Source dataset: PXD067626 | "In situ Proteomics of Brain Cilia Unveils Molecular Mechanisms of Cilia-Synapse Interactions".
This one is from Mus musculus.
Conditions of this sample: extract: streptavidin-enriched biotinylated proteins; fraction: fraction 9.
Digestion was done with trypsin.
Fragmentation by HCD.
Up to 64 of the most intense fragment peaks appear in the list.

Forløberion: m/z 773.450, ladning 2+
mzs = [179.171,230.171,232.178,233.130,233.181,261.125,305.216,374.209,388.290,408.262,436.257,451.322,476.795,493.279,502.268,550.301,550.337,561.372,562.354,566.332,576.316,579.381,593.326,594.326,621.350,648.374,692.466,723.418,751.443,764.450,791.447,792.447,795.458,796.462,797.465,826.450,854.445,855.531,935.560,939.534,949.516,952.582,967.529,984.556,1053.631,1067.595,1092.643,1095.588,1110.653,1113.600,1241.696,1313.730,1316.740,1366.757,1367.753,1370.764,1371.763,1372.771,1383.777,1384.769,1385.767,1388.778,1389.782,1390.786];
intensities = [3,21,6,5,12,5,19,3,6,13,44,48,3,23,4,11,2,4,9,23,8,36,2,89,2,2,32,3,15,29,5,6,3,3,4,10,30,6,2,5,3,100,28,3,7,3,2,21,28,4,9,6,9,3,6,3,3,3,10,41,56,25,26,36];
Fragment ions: y5 (952.582) | b3 (594.326) | y1 (451.322) | b1 (436.257) | y2 (579.381) | y3 (692.466) | b5 (854.445) | p-H2O++ (764.450) | y7 (1110.653) | b6 (967.529) | b2 (493.279) | a3 (566.332) | b7 (1095.588) | whole tag (305.216) | a1 (408.262) | a5 (826.450) | y2-NH3 (562.354) | b3-H2O (576.316) | y6 (1053.631) | y4 (855.531) | a6 (939.534) | internal-PY-CO (233.130) | internal-PY (261.125) | internal-PYLQ (502.268) | y2-H2O (561.372) | y5++ (476.795) | internal-PYL (374.209) | b6-H2O (949.516) | a7 (1067.595) | y5-NH3 (935.560) | y7-H2O (1092.643)
Interpretation: [+304.2071]-MGTPYLQK[+304.2071]
Estimated confidence: high
Formula: C58[13C]14H118N12[15N]4O18S
Monoisotopic mass: 1544.8882 Da
From protein: Dynamin-1 (Dnm1, P39053)
Location: 272-279
Taxon: Mus musculus
Precursor neutral mass: 1544.885 Da
Residues whose order the peaks leave open: none